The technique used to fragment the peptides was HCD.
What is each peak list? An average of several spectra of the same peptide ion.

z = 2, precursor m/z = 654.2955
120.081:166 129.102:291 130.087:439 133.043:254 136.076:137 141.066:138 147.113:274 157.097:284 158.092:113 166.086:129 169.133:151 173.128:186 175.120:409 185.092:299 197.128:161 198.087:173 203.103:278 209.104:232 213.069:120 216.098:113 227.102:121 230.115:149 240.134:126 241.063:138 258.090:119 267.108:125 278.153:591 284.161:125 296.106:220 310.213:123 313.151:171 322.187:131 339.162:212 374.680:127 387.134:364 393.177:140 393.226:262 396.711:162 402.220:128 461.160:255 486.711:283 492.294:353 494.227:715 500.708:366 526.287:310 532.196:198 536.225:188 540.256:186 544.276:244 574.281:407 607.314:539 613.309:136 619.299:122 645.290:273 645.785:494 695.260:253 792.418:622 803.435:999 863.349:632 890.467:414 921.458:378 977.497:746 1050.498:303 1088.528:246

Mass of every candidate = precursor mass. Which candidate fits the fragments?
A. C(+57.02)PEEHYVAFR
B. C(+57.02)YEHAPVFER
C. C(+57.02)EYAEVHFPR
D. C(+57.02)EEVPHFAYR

Candidate A, C(+57.02)PEEHYVAFR. Matched b and y ions stand at 11 for A, 2 for B, 2 for C and 2 for D.

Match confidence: almost certain, 99%
Marked peaks:
- y1, 175.120
- y2, 322.187
- y3, 393.226
- y4, 492.294
- y6, 792.418
- y6 2+, 396.711
- y7, 921.458
- y8, 1050.498
- y9 2+, 574.281
- b2, 258.090
- b3, 387.134
- y1-NH3, 158.092
- a1, 133.043
- prec-H2O 2+, 645.290
- prec-NH3 2+, 645.785
- imm F, 120.081
- imm Y, 136.076